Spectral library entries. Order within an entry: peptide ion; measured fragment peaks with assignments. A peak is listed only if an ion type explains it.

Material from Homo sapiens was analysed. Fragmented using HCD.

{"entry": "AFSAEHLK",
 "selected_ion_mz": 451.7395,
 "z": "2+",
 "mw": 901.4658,
 "mz_values": [110.072,120.081,129.103,130.086,147.113,191.118,207.113,219.113,223.155,235.107,249.098,251.150,260.195,267.109,288.135,306.145,333.682,338.145,342.687,380.192,397.255,407.215,416.223,425.177,442.734,508.289,526.298,597.334,666.354,684.366,831.434],
 "intensity_values": [11,100,3,3,5,78,3,15,4,2,4,9,6,6,3,3,4,5,4,1,13,2,7,20,2,3,7,16,4,91,7],
 "ion": ["imm(H)","imm(F)","y1-H2O","y1-NH3","y1","a2","int. FS-CO","b2","int. HL-CO","int. FS","int. EH-H2O","int. HL","y2","int. EH","b3-H2O","b3","y6-H2O 2+","int. AEH","y6 2+","int. EHL","y3","y7-H2O 2+","y7 2+","int. SAEH","precursor-H2O 2+","y4-H2O","y4","y5","y6-H2O","y6","y7"]}
ID confidence: almost certain

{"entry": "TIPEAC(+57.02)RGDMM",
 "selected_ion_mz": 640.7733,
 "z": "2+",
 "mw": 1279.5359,
 "mz_values": [104.052,150.058,187.143,199.107,215.138,227.101,281.098,298.138,524.702,533.707,769.278,840.311,969.353,1066.406],
 "intensity_values": [2,5,53,9,8,11,2,2,5,100,5,29,24,79],
 "ion": ["imm(M)","y1","a2","int. PE-CO","b2","int. PE","y2","int. PEA","y9-H2O 2+","y9 2+","y6","y7","y8","y9"]}
ID confidence: almost certain

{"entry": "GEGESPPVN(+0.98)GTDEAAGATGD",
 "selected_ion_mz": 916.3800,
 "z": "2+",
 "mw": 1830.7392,
 "mz_values": [134.045,159.077,187.072,191.067,212.104,230.114,244.094,274.104,292.115,301.150,345.142,355.123,363.152,373.135,402.164,409.211,420.174,442.157,460.168,473.198,491.209,562.248,735.331,753.349,1341.547,1354.579,1522.637,1540.638],
 "intensity_values": [7,57,37,24,6,21,10,51,100,6,10,6,8,19,29,24,21,33,31,17,9,10,21,38,11,10,10,11],
 "ion": ["y1","a2","b2","y2","int. GAT-H2O","int. GAT","b3","y3-H2O","y3","int. AGAT","y4-H2O","b4-H2O","y4","b4","y5-H2O","int. PPVN(+0.98)","y5","b5-H2O","b5","y6-H2O","y6","y7","b8-H2O","b8","b14","y15-H2O","b17-H2O","b17"]}
ID confidence: almost certain

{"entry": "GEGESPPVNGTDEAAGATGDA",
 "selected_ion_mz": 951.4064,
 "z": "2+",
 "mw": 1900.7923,
 "mz_values": [145.061,159.077,173.057,187.072,205.083,212.104,230.114,244.094,256.094,262.103,274.104,294.182,301.151,345.141,355.125,363.152,371.156,373.137,408.225,432.172,434.191,442.155,460.166,473.200,491.208,557.223,562.248,633.281,735.332,753.342,849.372,867.391,1269.519,1322.540,1340.573,1425.635,1442.646,1539.646],
 "intensity_values": [5,16,6,32,37,4,8,19,7,6,100,19,4,22,6,61,4,14,12,4,6,28,37,29,20,5,30,8,15,56,6,8,7,7,14,7,46,6],
 "ion": ["int. GD-CO","a2","int. GD","b2","y2","int. GAT-H2O","int. GAT","b3","int. GES-H2O","y3","int. GES","int. PPV","int. AGAT","y4-H2O","b4-H2O","y4","int. GESP","b4","int. PPVN","a5","y5","b5-H2O","b5","y6-H2O","y6","b6","y7","y8","b8-H2O","b8","b9-H2O","b9","b13","b14-H2O","b14","y16-NH3","y16","b17"]}
ID confidence: almost certain